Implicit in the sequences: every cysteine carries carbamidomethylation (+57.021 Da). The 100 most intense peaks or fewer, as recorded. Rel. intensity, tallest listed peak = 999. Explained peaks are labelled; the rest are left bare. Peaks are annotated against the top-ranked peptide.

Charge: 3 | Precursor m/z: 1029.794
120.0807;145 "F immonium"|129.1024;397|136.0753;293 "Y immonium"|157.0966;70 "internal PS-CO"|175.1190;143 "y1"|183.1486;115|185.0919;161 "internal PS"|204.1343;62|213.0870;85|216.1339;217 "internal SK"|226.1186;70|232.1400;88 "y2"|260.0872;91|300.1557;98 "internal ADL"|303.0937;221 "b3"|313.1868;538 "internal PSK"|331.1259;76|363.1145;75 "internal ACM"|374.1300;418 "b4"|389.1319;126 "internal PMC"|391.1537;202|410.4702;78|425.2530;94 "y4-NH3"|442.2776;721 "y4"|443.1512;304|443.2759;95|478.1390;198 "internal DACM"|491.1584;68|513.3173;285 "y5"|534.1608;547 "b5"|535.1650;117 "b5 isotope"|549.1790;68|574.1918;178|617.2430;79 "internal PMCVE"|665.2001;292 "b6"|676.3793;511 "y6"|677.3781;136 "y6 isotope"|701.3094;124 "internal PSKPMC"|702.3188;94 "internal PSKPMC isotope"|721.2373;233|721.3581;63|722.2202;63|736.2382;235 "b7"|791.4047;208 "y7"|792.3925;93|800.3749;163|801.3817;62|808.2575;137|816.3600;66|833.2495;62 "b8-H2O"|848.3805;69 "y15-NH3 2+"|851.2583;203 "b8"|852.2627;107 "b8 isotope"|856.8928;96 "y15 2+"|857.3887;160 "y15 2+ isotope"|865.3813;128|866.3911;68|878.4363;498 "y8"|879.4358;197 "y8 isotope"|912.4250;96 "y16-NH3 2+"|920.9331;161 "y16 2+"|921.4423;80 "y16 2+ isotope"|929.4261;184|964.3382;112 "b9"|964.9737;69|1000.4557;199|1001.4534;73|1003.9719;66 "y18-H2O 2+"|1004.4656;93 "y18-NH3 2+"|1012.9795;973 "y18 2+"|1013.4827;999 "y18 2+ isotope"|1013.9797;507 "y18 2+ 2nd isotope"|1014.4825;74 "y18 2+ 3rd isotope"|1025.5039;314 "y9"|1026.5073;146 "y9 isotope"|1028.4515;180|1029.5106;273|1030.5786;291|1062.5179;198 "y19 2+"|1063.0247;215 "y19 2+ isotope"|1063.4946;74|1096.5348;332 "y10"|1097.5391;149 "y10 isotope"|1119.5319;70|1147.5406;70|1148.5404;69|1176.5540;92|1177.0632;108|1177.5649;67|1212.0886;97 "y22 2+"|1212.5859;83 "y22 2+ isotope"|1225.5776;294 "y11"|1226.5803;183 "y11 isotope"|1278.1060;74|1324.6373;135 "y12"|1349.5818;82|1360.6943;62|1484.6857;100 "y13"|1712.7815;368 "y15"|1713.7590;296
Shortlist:
1) [+43.0058]-SGDACMADLVPSKPMCVEAFSDYAPLGR, probability 90%
Matched intensity: 72%
Precursor neutral mass: 3086.360 Da

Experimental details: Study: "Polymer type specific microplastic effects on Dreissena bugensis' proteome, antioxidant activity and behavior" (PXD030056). organism=Dreissena rostriformis bugensis. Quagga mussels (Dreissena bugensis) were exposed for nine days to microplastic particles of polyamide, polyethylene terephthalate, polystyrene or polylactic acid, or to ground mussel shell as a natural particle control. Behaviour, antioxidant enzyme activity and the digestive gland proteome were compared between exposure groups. The sample was digested using trypsin. Acquired on Q Exactive HF-X.